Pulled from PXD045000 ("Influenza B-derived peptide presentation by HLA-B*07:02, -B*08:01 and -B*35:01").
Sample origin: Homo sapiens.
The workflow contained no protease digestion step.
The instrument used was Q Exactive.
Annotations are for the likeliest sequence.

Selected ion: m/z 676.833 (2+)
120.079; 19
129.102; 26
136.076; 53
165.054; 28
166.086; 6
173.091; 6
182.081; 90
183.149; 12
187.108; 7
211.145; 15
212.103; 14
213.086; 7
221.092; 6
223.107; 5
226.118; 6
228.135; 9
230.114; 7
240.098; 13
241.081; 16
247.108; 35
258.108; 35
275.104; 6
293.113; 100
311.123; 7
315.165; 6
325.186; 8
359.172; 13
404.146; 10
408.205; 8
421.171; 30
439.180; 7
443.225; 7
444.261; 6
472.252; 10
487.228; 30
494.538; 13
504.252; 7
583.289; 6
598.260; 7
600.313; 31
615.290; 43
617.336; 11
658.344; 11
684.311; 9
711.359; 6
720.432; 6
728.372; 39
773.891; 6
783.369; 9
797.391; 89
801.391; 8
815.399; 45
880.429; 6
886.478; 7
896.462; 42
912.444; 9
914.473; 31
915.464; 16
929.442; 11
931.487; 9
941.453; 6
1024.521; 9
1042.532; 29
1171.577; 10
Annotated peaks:
- 120.079: immonium F
- 136.076: immonium Y
- 182.081: y1
- 183.149: a2
- 187.108: internal-SV
- 211.145: b2
- 212.103: internal-PN
- 228.135: internal-VQ
- 230.114: internal-QE-CO
- 240.098: internal-QE-H2O
- 258.108: internal-QE
- 293.113: y2-H2O
- 311.123: y2
- 315.165: internal-QSV
- 325.186: b3
- 359.172: internal-PNF
- 421.171: y3-H2O
- 439.180: y3
- 443.225: internal-QQSV
- 444.261: a4
- 472.252: b4
- 487.228: internal-PNFQ
- 583.289: b5-NH3
- 600.313: b5
- 615.290: internal-PNFQQ
- 728.372: b6
- 797.391: b7-H2O
- 815.399: b7
- 886.478: a8
- 896.462: b8-H2O
- 914.473: b8
- 1024.521: b9-H2O
- 1042.532: b9
- 1171.577: b10
Candidate sequences:
1. LPNFQQSVQEY (95%)
Calculated monoisotopic mass: 1351.6408 Da; Explained intensity: 74%; Protein's organism: Homo sapiens; Neutral mass: 1351.651 Da; Order not shown by the fragments: L1-P2